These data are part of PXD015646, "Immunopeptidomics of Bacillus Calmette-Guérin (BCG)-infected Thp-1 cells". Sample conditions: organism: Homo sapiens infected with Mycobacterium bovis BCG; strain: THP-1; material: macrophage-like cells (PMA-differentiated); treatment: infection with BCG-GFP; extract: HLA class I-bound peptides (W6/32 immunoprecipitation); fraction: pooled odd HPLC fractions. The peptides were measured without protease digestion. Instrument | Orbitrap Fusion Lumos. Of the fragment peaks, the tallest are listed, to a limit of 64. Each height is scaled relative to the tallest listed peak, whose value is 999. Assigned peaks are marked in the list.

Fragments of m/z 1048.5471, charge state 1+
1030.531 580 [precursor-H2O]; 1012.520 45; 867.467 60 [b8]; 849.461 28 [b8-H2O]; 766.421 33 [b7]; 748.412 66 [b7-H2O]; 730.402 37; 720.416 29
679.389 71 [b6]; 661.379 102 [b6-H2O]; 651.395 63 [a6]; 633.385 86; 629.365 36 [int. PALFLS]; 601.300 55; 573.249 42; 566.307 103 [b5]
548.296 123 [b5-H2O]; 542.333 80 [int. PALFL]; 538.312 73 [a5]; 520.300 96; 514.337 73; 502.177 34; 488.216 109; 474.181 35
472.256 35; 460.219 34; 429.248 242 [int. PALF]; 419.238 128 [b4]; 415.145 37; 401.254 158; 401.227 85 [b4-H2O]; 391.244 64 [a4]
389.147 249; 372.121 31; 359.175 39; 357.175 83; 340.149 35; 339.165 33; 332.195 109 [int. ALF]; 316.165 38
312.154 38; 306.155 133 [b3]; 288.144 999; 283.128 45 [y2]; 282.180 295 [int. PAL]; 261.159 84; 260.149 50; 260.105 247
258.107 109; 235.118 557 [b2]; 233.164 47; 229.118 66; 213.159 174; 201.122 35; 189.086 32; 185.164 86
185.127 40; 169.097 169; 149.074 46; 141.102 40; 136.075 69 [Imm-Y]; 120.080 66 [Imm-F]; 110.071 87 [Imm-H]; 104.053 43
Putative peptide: HPALFLSTY
Posterior probability: 0.99
Modified residues: none; Calculated monoisotopic mass: 1047.5389 Da; Error: +0.9 ppm; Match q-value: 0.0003; Protein match: E3 ubiquitin-protein ligase RNF103 (RNF103, O00237); Residues: 416-424